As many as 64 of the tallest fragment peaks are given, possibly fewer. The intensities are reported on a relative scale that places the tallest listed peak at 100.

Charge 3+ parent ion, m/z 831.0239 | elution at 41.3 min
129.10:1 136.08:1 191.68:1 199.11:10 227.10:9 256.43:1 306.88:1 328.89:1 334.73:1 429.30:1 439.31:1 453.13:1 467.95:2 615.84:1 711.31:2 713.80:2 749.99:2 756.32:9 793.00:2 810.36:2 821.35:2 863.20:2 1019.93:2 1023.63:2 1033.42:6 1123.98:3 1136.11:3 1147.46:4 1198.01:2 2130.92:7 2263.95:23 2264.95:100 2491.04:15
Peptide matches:
1. PEPEDENLYEKNPDSHGYDKD (90%)
Mods: none
Chemical formula: C106H151N27O43
Mass error: +1.6 ppm
Explained intensity: 68%
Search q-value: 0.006
Source protein: NADH dehydrogenase [ubiquinone] 1 beta subcomplex subunit 11, mitochondrial (NDUFB11, Q9NX14)
Position in protein: 59-79
Taxon: Homo sapiens
Assigned peaks: 136.08 Y immonium, 199.11 a2, 227.10 b2, 821.35 y7, 1019.93 y17²⁺, 1033.42 y9, 1123.98 y19-H2O²⁺, 1147.46 y10, 2264.95 y19, 2491.04 precursor

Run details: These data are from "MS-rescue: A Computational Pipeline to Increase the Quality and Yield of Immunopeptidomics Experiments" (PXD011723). This one is from Homo sapiens. Recorded for this sample: strain: Jurkat; material: cells; health: T-cell acute lymphoblastic leukemia; treatment: lysis with sodium deoxycholate; dose: 0.25% (w/v); extract: HLA class I immunoprecipitation (W6/32); fraction: pooled odd fractions. Protease treatment was omitted before the peptides were measured. Instrument for these spectra: Orbitrap Fusion Lumos.